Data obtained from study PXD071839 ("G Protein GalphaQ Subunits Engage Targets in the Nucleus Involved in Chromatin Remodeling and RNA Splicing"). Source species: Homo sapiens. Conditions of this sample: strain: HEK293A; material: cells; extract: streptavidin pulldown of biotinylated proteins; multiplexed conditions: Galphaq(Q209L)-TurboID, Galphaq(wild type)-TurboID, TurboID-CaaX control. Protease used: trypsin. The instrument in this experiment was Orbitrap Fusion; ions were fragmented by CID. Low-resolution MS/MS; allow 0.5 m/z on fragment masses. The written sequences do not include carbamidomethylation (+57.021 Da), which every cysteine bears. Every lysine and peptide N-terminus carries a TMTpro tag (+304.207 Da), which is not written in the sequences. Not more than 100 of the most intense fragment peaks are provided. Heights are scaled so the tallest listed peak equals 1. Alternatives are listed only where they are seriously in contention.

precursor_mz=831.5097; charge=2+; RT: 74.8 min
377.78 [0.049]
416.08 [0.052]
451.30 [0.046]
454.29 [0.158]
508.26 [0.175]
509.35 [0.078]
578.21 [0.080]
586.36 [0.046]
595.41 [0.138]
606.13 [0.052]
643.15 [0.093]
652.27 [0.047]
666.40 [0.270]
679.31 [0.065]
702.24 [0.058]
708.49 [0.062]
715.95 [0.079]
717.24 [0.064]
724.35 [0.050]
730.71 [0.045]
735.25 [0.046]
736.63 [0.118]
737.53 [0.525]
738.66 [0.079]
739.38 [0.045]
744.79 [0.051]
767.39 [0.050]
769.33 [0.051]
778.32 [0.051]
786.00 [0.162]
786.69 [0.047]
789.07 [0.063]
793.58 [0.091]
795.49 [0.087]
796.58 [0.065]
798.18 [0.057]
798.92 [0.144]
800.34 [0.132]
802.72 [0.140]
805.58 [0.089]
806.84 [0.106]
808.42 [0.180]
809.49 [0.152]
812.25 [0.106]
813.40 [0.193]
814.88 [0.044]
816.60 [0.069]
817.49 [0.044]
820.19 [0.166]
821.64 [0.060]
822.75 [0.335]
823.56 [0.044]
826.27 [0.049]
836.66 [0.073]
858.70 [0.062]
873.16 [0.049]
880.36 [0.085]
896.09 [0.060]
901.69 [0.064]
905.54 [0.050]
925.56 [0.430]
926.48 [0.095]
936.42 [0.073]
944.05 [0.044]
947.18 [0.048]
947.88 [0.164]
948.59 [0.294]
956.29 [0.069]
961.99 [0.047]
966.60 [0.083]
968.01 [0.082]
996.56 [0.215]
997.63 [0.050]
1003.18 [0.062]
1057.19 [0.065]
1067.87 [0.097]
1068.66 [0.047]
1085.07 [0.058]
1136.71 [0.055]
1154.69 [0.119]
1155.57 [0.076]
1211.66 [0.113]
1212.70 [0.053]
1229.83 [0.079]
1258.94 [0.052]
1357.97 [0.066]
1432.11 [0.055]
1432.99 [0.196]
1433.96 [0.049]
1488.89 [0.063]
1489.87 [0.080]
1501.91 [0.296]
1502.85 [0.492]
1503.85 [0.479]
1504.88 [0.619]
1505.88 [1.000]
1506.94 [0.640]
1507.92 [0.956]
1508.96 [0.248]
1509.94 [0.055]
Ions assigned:
y1	451.30
y6-H2O^2	454.29
y2	508.26
y2 isotope	509.35
y3	595.41
y4	666.40
b1	737.53
b1 isotope	738.66
y5-H2O	808.42
prec-H2O^2	822.75
b2	836.66
y6	925.56
y6 isotope	926.48
b3	996.56
b3 isotope	997.63
b5-H2O	1136.71
b5	1154.69
b5 isotope	1155.57
b6	1211.66
b6 isotope	1212.70
Match: KVCASGK
ID confidence: 95%
Elemental formula: C54[13C]21H131N13[15N]6O19S
Precursor mass error: -4.1 ppm
Share of listed intensity explained: 24%
Bonds covered: 6 of 6
Protein: Serine/threonine-protein phosphatase 2A 55 kDa regulatory subunit B alpha isoform (PPP2R2A, P63151)
Species: Homo sapiens
Neutral mass: 1661.005 Da